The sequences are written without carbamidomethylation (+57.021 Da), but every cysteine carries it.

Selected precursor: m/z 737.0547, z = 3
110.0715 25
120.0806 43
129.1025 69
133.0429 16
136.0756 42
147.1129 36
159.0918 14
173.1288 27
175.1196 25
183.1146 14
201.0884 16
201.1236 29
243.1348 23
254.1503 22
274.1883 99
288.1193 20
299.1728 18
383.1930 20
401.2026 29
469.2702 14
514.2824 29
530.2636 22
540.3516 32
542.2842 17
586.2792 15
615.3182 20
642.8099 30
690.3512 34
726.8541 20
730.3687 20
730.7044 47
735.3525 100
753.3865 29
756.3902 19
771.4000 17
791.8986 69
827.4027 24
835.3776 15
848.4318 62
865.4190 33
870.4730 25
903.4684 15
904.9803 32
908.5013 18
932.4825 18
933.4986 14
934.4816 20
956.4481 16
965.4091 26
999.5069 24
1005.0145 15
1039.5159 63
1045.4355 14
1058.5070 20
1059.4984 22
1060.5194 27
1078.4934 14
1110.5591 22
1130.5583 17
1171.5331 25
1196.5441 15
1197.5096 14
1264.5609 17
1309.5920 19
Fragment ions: 735.35 -> y13^2 | 274.19 -> y2 | 791.90 -> y14^2 | 1039.52 -> y19-H2O^2 | 848.43 -> y15^2 | 690.35 -> y6 | 904.98 -> y16^2 | 642.81 -> y11^2 | 201.12 -> b2 | 514.28 -> b5 | 401.20 -> b4 | 173.13 -> a2 | 1171.53 -> y10 | 110.07 -> Imm-H | 175.12 -> y1 | 827.40 -> y7 | 243.13 -> EL internal | 254.15 -> b3-H2O | 383.19 -> b4-H2O | 288.12 -> SAE internal | 908.50 -> b9-NH3 | 299.17 -> LGQ internal | 956.45 -> y8 | 201.09 -> AE internal | 1005.01 -> y18^2 | 586.28 -> y10^2 | 183.11 -> b2-H2O
Ranked matches:
1. LSAELLLGQLNTEHTEADVR 99%
PTMs: none; Chemical formula: C94H157N27O34; Error: +1.6 ppm; Intensity explained: 51%; Cleavages seen: 12 of 19; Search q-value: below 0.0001; Protein match: TGF-beta-activated kinase 1 and MAP3K7-binding protein 1 (Tab1, Q8CF89); Position in protein: 84-103

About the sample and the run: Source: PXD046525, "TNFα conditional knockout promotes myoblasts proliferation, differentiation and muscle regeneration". The sample derives from Mus musculus. Sample details: material: primary myoblasts; genotype: floxed control (Tnf flox); time: 2 days differentiation; extract: cytoplasmic protein fraction. Proteolysis was carried out with trypsin. These are HCD spectra acquired on Orbitrap Exploris 480.